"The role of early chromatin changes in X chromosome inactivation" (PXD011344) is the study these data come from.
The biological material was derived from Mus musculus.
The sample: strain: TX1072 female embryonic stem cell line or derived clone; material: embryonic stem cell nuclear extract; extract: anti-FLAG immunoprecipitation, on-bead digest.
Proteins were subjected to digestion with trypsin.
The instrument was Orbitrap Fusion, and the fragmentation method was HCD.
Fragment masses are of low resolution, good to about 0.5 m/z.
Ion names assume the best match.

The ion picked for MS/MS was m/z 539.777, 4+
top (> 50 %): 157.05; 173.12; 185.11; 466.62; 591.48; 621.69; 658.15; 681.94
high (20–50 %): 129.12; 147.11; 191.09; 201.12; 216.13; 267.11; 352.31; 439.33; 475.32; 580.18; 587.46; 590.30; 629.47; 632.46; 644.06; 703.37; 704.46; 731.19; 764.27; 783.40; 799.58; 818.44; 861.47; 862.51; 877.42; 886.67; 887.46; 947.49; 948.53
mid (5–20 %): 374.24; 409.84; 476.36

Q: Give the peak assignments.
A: 147.11 y1; 374.24 y3; 475.32 y4; 590.30 y5; 703.37 y6; 352.31 y6²⁺; 818.44 y7; 409.84 y7²⁺; 947.49 y8; 731.19 y13²⁺; 799.58 y14²⁺; 886.67 y16²⁺; 591.48 y16³⁺; 658.15 y18³⁺; 681.94 y19³⁺; 185.11 b2; 129.12 y1-H2O; 157.05 a2; 948.53 y8 iso1

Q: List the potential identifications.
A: LASLSSHAAELEEDLDTARK
Conf.: 99%